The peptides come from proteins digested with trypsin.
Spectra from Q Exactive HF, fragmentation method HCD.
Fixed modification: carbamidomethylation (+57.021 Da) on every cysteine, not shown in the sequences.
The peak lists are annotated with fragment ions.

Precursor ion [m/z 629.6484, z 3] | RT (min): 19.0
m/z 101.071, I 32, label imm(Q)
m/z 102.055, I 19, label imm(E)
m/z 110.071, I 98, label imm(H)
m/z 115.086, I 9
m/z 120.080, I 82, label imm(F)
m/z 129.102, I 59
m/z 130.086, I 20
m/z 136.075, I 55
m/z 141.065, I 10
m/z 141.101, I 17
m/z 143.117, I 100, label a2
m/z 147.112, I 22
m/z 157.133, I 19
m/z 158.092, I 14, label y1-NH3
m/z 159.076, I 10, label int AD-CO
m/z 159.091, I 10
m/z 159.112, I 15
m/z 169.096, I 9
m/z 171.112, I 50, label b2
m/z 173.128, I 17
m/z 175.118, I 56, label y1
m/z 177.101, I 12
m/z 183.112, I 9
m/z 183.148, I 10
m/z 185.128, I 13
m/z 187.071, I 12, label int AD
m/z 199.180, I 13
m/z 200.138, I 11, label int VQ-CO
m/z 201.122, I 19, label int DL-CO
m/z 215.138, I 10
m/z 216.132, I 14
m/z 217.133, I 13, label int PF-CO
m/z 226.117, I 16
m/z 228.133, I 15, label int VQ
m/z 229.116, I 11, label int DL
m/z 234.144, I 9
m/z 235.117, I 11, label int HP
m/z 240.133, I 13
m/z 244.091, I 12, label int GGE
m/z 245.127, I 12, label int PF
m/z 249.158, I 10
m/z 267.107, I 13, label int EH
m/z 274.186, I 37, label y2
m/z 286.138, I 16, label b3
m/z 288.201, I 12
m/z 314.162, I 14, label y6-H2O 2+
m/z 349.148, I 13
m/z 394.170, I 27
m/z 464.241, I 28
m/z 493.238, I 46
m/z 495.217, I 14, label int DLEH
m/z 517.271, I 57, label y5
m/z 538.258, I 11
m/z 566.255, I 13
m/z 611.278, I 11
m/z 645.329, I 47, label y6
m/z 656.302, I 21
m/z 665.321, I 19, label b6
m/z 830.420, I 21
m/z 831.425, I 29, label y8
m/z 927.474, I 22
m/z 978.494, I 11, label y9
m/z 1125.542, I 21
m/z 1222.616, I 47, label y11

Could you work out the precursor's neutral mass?
(m/z − 1.00728) × 3 = 1885.923 Da.

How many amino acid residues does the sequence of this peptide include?
The peptide is 17 residues long.

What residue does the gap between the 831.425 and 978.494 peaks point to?
The step is 147.069; phenylalanine (F) has residue mass 147.068 and matches it.

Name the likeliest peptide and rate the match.
1. VADLEHPFFSVQGGEVR	high, 99%

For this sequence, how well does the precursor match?
A theoretical m/z of 629.6514 puts the error at -4.7 ppm.